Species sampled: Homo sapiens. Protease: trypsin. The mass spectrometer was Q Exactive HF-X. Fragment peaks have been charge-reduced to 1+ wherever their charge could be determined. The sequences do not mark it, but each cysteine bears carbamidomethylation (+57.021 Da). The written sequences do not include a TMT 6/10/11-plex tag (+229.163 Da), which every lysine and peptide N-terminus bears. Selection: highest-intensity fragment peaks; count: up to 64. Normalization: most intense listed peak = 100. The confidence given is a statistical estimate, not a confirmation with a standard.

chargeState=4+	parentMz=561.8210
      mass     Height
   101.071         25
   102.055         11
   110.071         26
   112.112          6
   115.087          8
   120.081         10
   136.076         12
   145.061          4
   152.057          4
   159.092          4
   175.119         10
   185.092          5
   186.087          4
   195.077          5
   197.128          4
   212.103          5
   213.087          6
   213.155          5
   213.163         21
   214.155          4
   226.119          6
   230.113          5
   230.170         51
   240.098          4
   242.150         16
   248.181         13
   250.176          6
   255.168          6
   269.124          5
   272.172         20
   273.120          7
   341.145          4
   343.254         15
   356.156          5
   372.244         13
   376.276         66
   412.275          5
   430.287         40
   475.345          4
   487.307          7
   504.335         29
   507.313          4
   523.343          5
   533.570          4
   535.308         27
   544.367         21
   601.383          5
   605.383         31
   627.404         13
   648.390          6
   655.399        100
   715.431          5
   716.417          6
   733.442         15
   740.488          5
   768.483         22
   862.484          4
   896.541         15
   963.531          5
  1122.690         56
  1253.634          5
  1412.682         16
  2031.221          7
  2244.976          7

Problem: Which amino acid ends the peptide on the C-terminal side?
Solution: K, that is, lysine.

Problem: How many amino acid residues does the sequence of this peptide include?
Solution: 16 residues in total.

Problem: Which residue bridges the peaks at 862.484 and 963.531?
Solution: The peaks are 101.047 apart, matching threonine (T) with residue mass 101.048.

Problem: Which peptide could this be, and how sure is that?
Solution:
- ISPQIQLSGQTEQTQK (0.99)

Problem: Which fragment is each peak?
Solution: immonium Q = 101.071 | immonium E = 102.055 | int SG = 145.061 | int SP = 185.092 | int GQ = 186.087 | int QT-H2O = 212.103 | int QI-CO = 214.155 | int PQ = 226.119 | int QT = 230.113 | cleaved tag = 230.170 | int QI = 242.150 | int SGQ = 273.120 | b(1) = 343.254 | y(1) = 376.276 | b(2)-H2O = 412.275 | b(2) = 430.287 | y(2)-NH3 = 487.307 | y(2) = 504.335 | y(3) = 605.383 | a(4) = 627.404 | b(4) = 655.399 | y(4)-H2O = 715.431 | y(4)-NH3 = 716.417 | y(4) = 733.442 | a(5) = 740.488 | b(5) = 768.483 | y(5) = 862.484 | b(6) = 896.541 | y(6) = 963.531

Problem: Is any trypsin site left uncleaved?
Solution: No missed cleavages.